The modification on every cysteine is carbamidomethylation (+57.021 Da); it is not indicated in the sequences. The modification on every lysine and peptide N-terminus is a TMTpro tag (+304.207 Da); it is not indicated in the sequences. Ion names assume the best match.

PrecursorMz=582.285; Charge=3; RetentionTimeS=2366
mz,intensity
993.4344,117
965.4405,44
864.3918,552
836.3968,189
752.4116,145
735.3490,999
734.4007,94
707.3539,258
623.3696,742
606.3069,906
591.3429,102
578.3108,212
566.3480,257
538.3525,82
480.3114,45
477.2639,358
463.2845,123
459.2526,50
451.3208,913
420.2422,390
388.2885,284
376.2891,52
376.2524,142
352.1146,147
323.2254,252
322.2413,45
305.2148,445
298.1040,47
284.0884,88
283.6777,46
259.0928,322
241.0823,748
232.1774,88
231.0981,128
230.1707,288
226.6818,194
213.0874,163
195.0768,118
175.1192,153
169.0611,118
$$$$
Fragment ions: y1 (451.3208), y2 (566.3480), y2^2+ (283.6777), y3 (623.3696), y4 (752.4116), b1 (420.2422), b2 (477.2639), b3 (606.3069), b4 (735.3490), b5 (864.3918), b6 (993.4344), y4-H2O (734.4007), b2-H2O (459.2526), a3 (578.3108), a4 (707.3539), a5 (836.3968), a6 (965.4405), int(EE-CO) (231.0981), int(EE-H2O) (241.0823), int(EE) (259.0928), whole tag (305.2148)
Sequence: DGEEEEEGDK
Chance of being right: 99%
Mods: only the fixed ones | Molecular formula: C59[13C]14H115N13[15N]4O31 | Observed mass: 1743.833 Da | Residues whose order the peaks leave open: none

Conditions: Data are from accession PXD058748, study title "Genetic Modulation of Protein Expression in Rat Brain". In terms of species, the sample is from Rattus norvegicus. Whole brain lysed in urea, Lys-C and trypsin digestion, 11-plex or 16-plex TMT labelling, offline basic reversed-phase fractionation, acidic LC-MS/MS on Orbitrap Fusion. Recorded for this sample: material: whole brain. The digest was prepared with trypsin. MS2 spectra: HCD, acquired on Orbitrap Fusion.